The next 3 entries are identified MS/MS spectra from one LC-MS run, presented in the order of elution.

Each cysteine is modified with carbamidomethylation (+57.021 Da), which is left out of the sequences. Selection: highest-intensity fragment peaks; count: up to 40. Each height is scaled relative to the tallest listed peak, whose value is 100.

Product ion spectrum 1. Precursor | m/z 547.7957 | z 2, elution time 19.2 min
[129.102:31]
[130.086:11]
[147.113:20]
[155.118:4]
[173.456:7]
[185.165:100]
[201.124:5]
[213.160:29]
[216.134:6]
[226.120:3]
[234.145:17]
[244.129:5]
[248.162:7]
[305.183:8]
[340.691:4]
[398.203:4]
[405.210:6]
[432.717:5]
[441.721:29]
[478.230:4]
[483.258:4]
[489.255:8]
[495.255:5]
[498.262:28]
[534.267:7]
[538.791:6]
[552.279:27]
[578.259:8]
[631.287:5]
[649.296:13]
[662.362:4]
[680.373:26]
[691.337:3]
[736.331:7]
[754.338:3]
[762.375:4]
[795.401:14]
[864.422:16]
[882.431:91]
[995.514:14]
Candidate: VLSDKGW(+3.99)ASK
Match confidence: highly likely, 90%
Bonds covered: 9 of 9; Measured neutral mass: 1093.577 Da; Order not fixed by the main ion series: none
Assignments: 129.102 y1-H2O | 130.086 y1-NH3 | 147.113 y1 | 185.165 a2 | 201.124 internal-LS | 213.160 b2 | 216.134 y2-H2O | 234.145 y2 | 244.129 internal-DK | 305.183 y3 | 340.691 y6++ | 398.203 y7++ | 432.717 y8-H2O++ | 441.721 y8++ | 478.230 y4-NH3 | 489.255 y9-H2O++ | 495.255 y4 | 498.262 y9++ | 534.267 y5-H2O | 538.791 p-H2O++ | 552.279 y5 | 662.362 y6-H2O | 680.373 y6 | 795.401 y7 | 864.422 y8-H2O | 882.431 y8 | 995.514 y9

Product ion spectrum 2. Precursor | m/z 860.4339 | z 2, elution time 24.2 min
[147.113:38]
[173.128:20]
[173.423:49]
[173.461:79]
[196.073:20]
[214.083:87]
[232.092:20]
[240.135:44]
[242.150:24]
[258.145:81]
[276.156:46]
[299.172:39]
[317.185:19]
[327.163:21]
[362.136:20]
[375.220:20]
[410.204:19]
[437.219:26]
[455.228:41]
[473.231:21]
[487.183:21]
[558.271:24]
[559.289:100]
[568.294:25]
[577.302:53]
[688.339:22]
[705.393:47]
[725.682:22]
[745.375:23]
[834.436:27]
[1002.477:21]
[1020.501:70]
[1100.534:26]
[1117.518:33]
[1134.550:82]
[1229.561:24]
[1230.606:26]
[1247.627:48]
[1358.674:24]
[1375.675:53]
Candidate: GSSLGALNGEEKW(+15.99)VEK
Match confidence: highly likely, 90%
Bonds covered: 11 of 15; Measured neutral mass: 1718.853 Da; Order not fixed by the main ion series: G1-S3, G5-A6, G9-E10
Assignments: 147.113 y1 | 214.083 b3-H2O | 232.092 b3 | 242.150 internal-LGA | 258.145 y2-H2O | 276.156 y2 | 299.172 internal-ALN | 327.163 b4-H2O | 375.220 y3 | 455.228 b6-H2O | 473.231 b6 | 559.289 y4-H2O | 577.302 y4 | 688.339 y12++ | 705.393 y5 | 834.436 y6 | 1002.477 y8-H2O | 1020.501 y8 | 1117.518 y9-NH3 | 1134.550 y9 | 1230.606 y10-NH3 | 1247.627 y10 | 1358.674 y12-NH3 | 1375.675 y12

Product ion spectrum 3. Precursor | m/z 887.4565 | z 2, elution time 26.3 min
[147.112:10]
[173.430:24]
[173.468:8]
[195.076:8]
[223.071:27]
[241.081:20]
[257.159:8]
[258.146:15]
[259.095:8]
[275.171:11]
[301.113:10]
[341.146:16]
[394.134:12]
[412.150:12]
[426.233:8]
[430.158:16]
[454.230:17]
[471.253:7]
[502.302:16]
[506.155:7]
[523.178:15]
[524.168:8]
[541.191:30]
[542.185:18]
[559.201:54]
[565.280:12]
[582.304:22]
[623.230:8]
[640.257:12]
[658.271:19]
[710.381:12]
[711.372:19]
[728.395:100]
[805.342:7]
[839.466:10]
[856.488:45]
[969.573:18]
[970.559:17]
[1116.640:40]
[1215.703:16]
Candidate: (+42.01)-ESGNEVFIKPENLQK
Match confidence: highly likely, 90%
Bonds covered: 10 of 14; Measured neutral mass: 1772.898 Da; Order not fixed by the main ion series: E1-S2, G3-N4, P10-E11, N12-L13
Assignments: 147.112 y1 | 241.081 b2-H2O | 257.159 y2-H2O | 258.146 y2-NH3 | 259.095 b2 | 275.171 y2 | 301.113 internal-GNE | 341.146 internal-PEN | 412.150 b4-H2O | 430.158 b4 | 454.230 internal-PENL | 502.302 y4 | 541.191 b5-H2O | 559.201 b5 | 640.257 b6-H2O | 658.271 b6 | 710.381 y6-H2O | 711.372 y6-NH3 | 728.395 y6 | 805.342 b7 | 839.466 y7-NH3 | 856.488 y7 | 969.573 y8 | 1116.640 y9 | 1215.703 y10

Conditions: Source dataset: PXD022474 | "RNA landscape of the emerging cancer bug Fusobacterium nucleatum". organism=Fusobacterium nucleatum subsp. nucleatum ATCC 23726. Sample details: strain: ATCC 23726. Protein cleavage by trypsin. MS instrument: Orbitrap Fusion | fragmentation: HCD.